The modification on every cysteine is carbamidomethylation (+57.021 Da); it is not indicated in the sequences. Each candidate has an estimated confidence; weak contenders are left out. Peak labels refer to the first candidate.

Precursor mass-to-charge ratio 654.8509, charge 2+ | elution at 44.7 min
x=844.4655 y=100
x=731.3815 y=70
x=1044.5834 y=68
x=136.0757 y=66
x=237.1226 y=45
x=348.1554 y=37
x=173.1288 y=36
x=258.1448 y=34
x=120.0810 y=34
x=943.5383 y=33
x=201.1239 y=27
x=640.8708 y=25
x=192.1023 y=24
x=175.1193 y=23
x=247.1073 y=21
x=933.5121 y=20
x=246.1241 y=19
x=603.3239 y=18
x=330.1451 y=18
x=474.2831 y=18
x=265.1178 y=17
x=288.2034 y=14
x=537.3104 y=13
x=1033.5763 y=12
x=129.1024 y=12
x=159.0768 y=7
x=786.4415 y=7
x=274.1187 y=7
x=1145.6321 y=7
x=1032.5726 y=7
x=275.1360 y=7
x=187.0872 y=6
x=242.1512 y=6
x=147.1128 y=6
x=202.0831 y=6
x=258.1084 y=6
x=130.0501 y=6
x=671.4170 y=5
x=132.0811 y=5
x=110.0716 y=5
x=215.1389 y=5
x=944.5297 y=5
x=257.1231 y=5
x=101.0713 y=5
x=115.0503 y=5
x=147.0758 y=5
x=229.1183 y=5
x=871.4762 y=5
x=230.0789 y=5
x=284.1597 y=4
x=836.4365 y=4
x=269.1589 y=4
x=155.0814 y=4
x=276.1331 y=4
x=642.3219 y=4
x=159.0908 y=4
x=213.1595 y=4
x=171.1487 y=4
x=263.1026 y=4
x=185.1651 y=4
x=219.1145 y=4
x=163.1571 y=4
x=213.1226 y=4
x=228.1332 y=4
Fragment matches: y1+ at 175.1193, y2+ at 288.2034, y3+ at 474.2831, y4+ at 603.3239, y5+ at 731.3815, y6+ at 844.4655, y7+ at 943.5383, y8+ at 1044.5834, y9+ at 1145.6321, b2+ at 265.1178, b2-H2O+ at 247.1073, b3-H2O+ at 348.1554, a2+ at 237.1226, internal TV-CO at 173.1288, internal VL-CO at 185.1651, internal TV at 201.1239, internal VL at 213.1595, internal LQ at 242.1512, internal QE at 258.1084, Imm-Q at 101.0713, Imm-Y at 136.0757, Imm-W at 159.0908
Best hit: YTTVLQEWLR
P(correct): 99%
Mods: none; Elemental formula: C61H93N15O17; Calculated mass: 1307.6874 Da; Intensity explained: 63%; Protein's organism: Homo sapiens; Residues whose order the peaks leave open: none

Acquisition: The material is from Homo sapiens. How were the ions fragmented? By HCD.